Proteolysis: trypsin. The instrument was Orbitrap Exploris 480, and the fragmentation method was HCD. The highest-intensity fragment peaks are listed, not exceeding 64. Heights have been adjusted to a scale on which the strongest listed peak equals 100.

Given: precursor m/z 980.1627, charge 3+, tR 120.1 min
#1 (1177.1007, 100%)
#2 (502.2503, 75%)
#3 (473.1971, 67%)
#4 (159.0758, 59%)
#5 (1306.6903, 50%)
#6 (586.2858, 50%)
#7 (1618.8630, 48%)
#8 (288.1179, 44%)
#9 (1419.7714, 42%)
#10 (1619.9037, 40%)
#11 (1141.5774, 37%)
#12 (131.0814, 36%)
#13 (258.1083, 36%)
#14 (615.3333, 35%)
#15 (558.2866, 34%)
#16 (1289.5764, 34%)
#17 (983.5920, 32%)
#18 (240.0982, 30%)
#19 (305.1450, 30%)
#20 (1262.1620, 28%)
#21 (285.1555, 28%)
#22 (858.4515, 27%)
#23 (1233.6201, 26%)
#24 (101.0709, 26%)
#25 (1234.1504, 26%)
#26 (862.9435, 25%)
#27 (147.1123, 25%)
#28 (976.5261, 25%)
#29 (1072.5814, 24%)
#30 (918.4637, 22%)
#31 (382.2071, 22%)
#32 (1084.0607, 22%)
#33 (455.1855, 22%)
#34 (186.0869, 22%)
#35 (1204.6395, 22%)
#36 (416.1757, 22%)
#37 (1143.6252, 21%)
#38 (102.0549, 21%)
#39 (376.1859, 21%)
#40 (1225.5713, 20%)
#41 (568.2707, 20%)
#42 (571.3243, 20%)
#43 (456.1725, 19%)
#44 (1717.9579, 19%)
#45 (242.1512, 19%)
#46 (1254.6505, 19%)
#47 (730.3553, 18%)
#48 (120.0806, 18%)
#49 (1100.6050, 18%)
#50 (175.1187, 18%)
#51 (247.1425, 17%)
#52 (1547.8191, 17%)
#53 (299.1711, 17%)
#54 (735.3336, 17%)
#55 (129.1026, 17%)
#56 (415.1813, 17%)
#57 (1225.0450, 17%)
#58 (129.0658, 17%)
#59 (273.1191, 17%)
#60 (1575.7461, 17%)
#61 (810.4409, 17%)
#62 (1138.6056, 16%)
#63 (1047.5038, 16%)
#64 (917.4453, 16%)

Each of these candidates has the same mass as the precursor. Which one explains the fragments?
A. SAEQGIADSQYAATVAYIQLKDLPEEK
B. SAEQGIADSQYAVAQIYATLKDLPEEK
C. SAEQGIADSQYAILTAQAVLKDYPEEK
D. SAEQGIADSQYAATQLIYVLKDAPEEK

Option: B; peptide: SAEQGIADSQYAVAQIYATLKDLPEEK. Matched b and y ion counts: 17 for A, 23 for B, 14 for C and 14 for D.

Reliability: confident, 99%
Interpreted peaks: 101.0709 = imm Q; 102.0549 = imm E; 129.1026 = y1-18; 131.0814 = a2; 147.1123 = y1; 159.0758 = b2; 186.0869 = int(QG); 240.0982 = int(EQ-18); 242.1512 = int(QI); 258.1083 = int(EQ); 288.1179 = b3; 299.1711 = y5-18^2; 416.1757 = b4; 455.1855 = b5-18; 456.1725 = b5-17; 473.1971 = b5; 502.2503 = y4; 558.2866 = a6; 568.2707 = b6-18; 586.2858 = b6; 615.3333 = y5; 730.3553 = y6; 858.4515 = y7; 976.5261 = y17^2; 1072.5814 = y9; 1084.0607 = y19^2; 1141.5774 = y20^2; 1143.6252 = y10; 1177.1007 = y21^2; 1233.6201 = y22^2; 1262.1620 = y23^2; 1306.6903 = y11; 1419.7714 = y12; 1547.8191 = y13; 1618.8630 = y14; 1717.9579 = y15